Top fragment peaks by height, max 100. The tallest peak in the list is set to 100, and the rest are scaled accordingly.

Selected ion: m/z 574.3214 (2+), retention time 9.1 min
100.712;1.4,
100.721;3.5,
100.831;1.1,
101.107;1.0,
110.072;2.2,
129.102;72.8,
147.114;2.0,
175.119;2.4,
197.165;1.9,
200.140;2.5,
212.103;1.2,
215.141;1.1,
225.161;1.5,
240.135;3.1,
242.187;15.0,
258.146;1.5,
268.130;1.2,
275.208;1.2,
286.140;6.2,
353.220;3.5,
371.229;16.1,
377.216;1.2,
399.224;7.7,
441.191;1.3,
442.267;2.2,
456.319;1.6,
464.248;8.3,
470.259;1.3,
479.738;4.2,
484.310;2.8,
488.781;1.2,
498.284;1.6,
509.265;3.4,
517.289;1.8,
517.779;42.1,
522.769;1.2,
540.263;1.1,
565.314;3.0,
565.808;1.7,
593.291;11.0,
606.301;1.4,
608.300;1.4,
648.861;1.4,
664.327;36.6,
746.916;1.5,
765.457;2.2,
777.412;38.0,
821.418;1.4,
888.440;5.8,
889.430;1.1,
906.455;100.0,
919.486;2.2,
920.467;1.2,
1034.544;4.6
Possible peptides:
* IKEIAESTTR, confident
Modifications: none
Explained intensity: 70%
Bonds covered: 8 of 9
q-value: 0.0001
Organism: Methanococcus maripaludis
Measured neutral mass: 1146.628 Da
Assigned peaks: 101.107 imm(K), 175.119 y1, 225.161 b2-NH3, 240.135 internal-KE-H2O, 242.187 b2, 258.146 internal-KE, 353.220 b3-H2O, 371.229 b3, 377.216 y3, 442.267 internal-KEIA, 456.319 a4, 464.248 y4, 484.310 b4, 509.265 y9-NH3^2, 517.779 y9^2, 565.314 precursor-H2O^2, 565.808 precursor-NH3^2, 593.291 y5, 664.327 y6, 777.412 y7, 888.440 y8-H2O, 889.430 y8-NH3, 906.455 y8, 1034.544 y9

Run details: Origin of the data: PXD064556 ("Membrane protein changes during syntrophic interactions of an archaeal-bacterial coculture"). Species listed for the study: Nitratidesulfovibrio vulgaris str. Hildenborough and Methanococcus maripaludis S2. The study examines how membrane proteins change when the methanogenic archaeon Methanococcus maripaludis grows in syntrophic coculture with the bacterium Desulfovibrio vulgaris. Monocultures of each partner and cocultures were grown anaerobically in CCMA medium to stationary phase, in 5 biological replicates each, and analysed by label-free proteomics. Experimental condition: treatment: monoculture; material: whole cells; medium: CCMA medium, anaerobic, 37 °C; time: stationary phase. Proteolysis: trypsin. The instrument was Orbitrap Exploris 480, and the fragmentation method was HCD.